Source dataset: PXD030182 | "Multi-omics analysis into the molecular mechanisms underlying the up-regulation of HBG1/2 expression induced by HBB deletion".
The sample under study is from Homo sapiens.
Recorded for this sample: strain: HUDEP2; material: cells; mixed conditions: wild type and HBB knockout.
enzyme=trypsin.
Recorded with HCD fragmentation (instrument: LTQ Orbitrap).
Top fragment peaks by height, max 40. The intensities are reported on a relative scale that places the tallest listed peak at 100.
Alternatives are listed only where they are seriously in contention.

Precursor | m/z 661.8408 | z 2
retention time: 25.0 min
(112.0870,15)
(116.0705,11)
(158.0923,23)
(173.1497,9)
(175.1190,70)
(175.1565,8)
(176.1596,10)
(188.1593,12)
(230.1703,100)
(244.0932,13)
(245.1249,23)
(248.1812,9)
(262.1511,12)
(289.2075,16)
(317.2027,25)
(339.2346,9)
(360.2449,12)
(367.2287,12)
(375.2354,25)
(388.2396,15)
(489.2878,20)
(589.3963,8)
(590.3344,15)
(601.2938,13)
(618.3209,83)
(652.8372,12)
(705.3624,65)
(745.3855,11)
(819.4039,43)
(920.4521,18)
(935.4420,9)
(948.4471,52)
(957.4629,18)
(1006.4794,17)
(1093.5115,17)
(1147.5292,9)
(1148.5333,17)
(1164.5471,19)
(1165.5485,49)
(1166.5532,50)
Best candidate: [+229.1629]-SATTDNEISR
Estimated confidence: 0.99
Modifications: a TMT 6/10/11-plex tag on the N-terminus
Elemental formula: C50[13C]4H92N15[15N]O22
Bonds covered: 9 of 9
From protein: Vezatin (VEZT, Q9HBM0)
Stretches of unproven order: none
Peak identities:
(112.0870,15) "immonium R-NH3"
(116.0705,11) "?"
(158.0923,23) "y1-NH3"
(173.1497,9) "?"
(175.1190,70) "y1"
(175.1565,8) "?"
(176.1596,10) "?"
(188.1593,12) "?"
(230.1703,100) "cleaved tag"
(244.0932,13) "int(NE)"
(245.1249,23) "y2-NH3"
(248.1812,9) "?"
(262.1511,12) "y2"
(289.2075,16) "a1"
(317.2027,25) "b1"
(339.2346,9) "?"
(360.2449,12) "a2"
(367.2287,12) "?"
(375.2354,25) "y3"
(388.2396,15) "b2"
(489.2878,20) "b3"
(589.3963,8) "?"
(590.3344,15) "b4"
(601.2938,13) "y5-NH3"
(618.3209,83) "y5"
(652.8372,12) "parent-H2O++"
(705.3624,65) "b5"
(745.3855,11) "?"
(819.4039,43) "b6"
(920.4521,18) "a7"
(935.4420,9) "y8"
(948.4471,52) "b7"
(957.4629,18) "?"
(1006.4794,17) "y9"
(1093.5115,17) "?"
(1147.5292,9) "?"
(1148.5333,17) "?"
(1164.5471,19) "?"
(1165.5485,49) "?"
(1166.5532,50) "?"